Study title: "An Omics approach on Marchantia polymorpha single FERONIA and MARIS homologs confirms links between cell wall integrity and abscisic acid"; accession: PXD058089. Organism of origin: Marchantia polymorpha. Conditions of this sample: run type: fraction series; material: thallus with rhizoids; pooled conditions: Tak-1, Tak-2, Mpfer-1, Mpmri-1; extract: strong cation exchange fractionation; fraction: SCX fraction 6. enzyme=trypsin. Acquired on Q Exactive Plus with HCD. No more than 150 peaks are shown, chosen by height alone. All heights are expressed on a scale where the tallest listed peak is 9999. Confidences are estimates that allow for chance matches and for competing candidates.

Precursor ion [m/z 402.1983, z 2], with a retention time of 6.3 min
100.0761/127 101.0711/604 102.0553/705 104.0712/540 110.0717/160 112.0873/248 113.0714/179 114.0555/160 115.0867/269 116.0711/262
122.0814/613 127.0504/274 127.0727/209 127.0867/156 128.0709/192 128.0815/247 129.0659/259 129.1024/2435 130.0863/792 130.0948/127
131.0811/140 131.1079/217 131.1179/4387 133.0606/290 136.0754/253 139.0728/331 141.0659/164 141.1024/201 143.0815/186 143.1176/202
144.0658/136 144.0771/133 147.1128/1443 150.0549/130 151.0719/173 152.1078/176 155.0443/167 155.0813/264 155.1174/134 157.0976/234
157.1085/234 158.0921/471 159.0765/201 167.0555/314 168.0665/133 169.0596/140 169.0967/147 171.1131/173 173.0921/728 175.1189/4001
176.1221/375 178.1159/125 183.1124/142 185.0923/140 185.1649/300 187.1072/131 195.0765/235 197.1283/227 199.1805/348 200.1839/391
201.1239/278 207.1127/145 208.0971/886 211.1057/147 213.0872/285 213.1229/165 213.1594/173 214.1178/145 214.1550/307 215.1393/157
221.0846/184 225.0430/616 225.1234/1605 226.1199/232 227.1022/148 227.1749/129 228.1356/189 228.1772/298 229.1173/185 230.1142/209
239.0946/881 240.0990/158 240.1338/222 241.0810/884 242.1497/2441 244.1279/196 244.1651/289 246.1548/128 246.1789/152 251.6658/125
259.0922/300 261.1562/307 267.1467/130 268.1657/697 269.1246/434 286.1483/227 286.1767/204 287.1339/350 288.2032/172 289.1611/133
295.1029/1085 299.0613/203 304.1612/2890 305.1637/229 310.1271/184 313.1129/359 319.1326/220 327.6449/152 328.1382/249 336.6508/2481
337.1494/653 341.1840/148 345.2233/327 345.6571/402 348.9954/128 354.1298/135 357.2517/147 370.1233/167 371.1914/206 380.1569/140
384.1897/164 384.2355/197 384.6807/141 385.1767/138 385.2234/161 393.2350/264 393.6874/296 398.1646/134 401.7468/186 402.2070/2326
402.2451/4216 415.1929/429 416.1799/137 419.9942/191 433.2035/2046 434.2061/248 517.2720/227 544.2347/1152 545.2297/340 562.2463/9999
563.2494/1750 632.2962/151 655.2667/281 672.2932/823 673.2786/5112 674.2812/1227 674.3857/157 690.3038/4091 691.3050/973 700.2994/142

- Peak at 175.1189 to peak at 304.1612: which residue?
  The distance between the peaks is 129.0423, which fits the residue mass of glutamate (E), 129.0426.

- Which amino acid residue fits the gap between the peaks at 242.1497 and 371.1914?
  The spacing comes out at 129.0417. That corresponds to glutamate (E), residue mass 129.0426.

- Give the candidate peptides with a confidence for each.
  AAVEEER
Estimated probability: 0.95

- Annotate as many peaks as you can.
  102.0553,imm. E
112.0873,imm. R-NH3
115.0867,a2+
143.0815,b2+
157.1085,y1-H2O+
158.0921,y1-NH3+
175.1189,y1+
176.1221,y1+ 13C
214.1550,a3+
242.1497,b3+
286.1483,y2-H2O+
287.1339,y2-NH3+
304.1612,y2+
305.1637,y2+ 13C
371.1914,b4+
393.6874,precursor-NH3++
415.1929,y3-H2O+
416.1799,y3-NH3+
433.2035,y3+
434.2061,y3+ 13C
544.2347,y4-H2O+
562.2463,y4+
563.2494,y4+ 13C

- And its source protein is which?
  Uncharacterized protein (AXG93_2520s1020, A0A176W5Z8), residues 66 to 72.

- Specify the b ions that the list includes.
  b2, b3 and b4.

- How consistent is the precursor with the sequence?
  Calculation gives m/z 402.1983, hence an error of -0.1 ppm.